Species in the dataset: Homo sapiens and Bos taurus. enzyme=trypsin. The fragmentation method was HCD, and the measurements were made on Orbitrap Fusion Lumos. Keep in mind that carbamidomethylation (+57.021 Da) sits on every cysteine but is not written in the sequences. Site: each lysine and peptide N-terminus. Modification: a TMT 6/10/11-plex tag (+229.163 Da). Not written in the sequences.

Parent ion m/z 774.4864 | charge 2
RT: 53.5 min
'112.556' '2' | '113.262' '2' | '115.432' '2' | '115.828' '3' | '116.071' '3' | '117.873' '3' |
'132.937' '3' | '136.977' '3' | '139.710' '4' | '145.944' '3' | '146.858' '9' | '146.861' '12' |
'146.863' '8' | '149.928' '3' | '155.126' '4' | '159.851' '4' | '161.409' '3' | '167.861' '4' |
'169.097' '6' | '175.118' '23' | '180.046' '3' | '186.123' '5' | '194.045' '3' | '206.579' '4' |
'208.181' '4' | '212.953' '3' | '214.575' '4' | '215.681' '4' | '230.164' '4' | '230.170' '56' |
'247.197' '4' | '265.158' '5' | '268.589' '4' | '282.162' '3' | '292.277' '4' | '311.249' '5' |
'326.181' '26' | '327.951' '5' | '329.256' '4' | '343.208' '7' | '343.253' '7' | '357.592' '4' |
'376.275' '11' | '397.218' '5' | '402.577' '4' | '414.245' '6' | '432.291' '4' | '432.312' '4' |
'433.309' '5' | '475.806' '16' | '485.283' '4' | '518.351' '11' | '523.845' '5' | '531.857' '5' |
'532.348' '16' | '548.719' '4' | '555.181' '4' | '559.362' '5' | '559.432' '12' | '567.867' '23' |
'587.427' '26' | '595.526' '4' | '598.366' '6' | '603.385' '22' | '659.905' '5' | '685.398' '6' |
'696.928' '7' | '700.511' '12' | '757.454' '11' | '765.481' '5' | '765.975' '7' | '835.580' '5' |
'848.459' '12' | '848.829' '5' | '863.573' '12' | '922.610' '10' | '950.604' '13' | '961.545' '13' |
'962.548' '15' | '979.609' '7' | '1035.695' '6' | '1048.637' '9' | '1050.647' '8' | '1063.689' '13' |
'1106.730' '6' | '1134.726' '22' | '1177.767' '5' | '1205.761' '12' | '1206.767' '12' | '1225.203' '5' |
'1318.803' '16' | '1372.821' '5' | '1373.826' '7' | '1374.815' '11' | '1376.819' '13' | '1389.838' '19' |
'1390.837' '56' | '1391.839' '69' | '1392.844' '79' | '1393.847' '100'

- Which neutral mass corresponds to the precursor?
  The neutral mass is 1546.958 Da, from (m/z − 1.00728) × 2.

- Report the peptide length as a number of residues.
  Length: 10 residues.

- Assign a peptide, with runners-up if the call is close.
  KLYSIAAPAR
Match probability: 99%

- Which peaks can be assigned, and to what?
  y1 = 175.118, whole tag = 230.170, y3-NH3 = 326.181, y3 = 343.208, y4-NH3 = 397.218, y4 = 414.245, y5 = 485.283, b5 2+ = 532.348, a1 = 559.432, b6 2+ = 567.867, b1 = 587.427, y6 = 598.366, b7 2+ = 603.385, y7 = 685.398, b2 = 700.511, precursor-H2O 2+ = 765.481, precursor-NH3 2+ = 765.975, a3 = 835.580, y8 = 848.459, b3 = 863.573, a4 = 922.610, b4 = 950.604, y9 = 961.545, y9 isotope = 962.548, a5 = 1035.695, b5 = 1063.689, a6 = 1106.730, b6 = 1134.726, a7 = 1177.767, b7 = 1205.761, b7 isotope = 1206.767

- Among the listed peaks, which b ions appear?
  b1, b2, b3, b4, b5, b6 and b7.

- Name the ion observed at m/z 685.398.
  The signal at m/z 685.398 is annotated y7: the last 7 residues (SIAAPAR), charge 1+.